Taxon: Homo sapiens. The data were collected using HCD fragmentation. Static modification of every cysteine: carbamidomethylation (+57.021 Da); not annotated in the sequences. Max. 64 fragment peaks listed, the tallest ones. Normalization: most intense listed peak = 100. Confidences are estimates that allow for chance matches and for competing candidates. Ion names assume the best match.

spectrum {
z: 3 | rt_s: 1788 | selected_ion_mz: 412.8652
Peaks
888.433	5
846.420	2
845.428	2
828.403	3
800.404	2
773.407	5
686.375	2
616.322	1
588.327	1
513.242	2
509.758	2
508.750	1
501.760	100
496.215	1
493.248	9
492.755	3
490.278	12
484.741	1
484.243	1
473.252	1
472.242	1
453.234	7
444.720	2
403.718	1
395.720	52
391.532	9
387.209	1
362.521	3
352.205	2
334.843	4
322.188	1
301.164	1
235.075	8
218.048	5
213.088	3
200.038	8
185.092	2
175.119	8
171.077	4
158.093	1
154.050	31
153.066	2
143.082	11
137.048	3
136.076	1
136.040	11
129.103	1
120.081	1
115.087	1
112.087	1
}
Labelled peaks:
  501.76 y9(2+)
  395.72 y7(2+)
  490.28 y4
  391.53 precursor-CH4SO(3+)
  493.25 y9-NH3(2+)
  175.12 y1
  235.08 b2
  453.23 y8(2+)
  888.43 y8-NH3
  773.41 y7-NH3
  334.84 y9(3+)
  171.08 b2-CH4SO
  213.09 internal PD
  492.76 y9-H2O(2+)
  513.24 internal PDSGR
  185.09 internal PD-CO
  352.21 y6(2+)
  686.38 y6-NH3
  444.72 y8-NH3(2+)
  473.25 y4-NH3
  301.16 internal SGR
  158.09 y1-NH3
  120.08 imm F
  112.09 imm R-NH3
  387.21 y7-NH3(2+)
  322.19 y2
First choice: SM[+15.9949]PDSGRPAFR
How sure: 0.99
Modifications: oxidation on M2 | Elemental formula: C51H81N17O17S | Monoisotopic mass: 1235.5717 Da | Intensity explained: 71% | From protein: Cyclin-dependent kinase 16 (CDK16, Q00536) | Location: 480-490 | Order taken from the database: S1-M2, G6-R7, P8-A9